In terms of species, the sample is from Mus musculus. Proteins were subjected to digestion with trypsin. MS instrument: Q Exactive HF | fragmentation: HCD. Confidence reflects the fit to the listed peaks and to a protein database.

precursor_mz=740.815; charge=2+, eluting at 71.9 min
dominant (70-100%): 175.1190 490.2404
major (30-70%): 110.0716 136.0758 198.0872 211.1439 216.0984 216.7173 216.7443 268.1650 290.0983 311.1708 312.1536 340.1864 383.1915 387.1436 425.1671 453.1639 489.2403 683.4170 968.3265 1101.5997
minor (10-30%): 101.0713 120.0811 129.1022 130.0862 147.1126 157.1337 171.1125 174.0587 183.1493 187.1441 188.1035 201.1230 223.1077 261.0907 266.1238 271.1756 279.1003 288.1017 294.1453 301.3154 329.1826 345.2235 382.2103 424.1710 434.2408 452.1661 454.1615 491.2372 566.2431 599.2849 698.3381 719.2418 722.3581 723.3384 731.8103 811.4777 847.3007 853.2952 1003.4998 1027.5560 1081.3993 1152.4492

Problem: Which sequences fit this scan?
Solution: QSIAIDDCTFHQC
ID confidence: almost certain
Other candidates: none in contention

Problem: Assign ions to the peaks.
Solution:
mz,ion
110.0716,Imm-H
968.3265,y8
387.1436,y3
312.1536,b3-NH3
383.1915,b4-NH3
198.0872,b2-H2O
216.0984,b2
311.1708,b3-H2O
1152.4492,y10
101.0713,a1
329.1826,b3
1081.3993,y9
120.0811,Imm-F
382.2103,b4-H2O
853.2952,y7
188.1035,a2
731.8103,precursor-H2O²⁺

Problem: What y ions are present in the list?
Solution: y3, y7, y8, y9 and y10.